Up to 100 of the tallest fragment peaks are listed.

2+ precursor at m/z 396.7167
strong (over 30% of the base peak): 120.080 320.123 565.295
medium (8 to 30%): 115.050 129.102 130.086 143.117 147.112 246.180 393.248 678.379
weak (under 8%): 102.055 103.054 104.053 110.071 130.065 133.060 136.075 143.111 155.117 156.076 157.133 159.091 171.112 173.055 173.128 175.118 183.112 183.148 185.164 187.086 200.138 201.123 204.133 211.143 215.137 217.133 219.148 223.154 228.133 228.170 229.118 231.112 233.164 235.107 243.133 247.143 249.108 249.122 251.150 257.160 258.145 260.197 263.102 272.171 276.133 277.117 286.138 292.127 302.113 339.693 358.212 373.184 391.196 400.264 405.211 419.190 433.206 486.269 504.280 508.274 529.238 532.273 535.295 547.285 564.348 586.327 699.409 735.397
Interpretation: GGLGDFVK
Posterior probability: 0.99
Formula: C36H57N9O11 | Calculated mass: 791.4178 Da | Precursor error: +1.4 ppm | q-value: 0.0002 | Neutral mass: 791.419 Da | Peptide ends: one end was not made by the enzyme | Order not fixed by the main ion series: none
Fragment ions:
b2: 115.050
imm F: 120.080
y1-H2O: 129.102
y1-NH3: 130.086
internal GL-CO: 143.117
y1: 147.112
internal GL: 171.112
internal GD: 173.055
a3: 200.138
internal FV-CO: 219.148
b3: 228.133
y2-H2O: 228.170
internal DF-CO: 235.107
y2: 246.180
internal FV: 247.143
internal DF: 263.102
internal LGD: 286.138
internal GDF: 320.123
y6++: 339.693
y3: 393.248
internal GDFV: 419.190
internal LGDF: 433.206
y4: 508.274
b6-H2O: 529.238
y5-H2O: 547.285
y5: 565.295
y6: 678.379
y7: 735.397

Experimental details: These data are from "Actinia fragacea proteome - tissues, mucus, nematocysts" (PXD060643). The analysed material came from Actinia fragacea. Sample details: extract: SDT buffer protein extract, trypsin digest. Proteolysis was carried out with trypsin. Measurements were performed with Q Exactive HF as the instrument.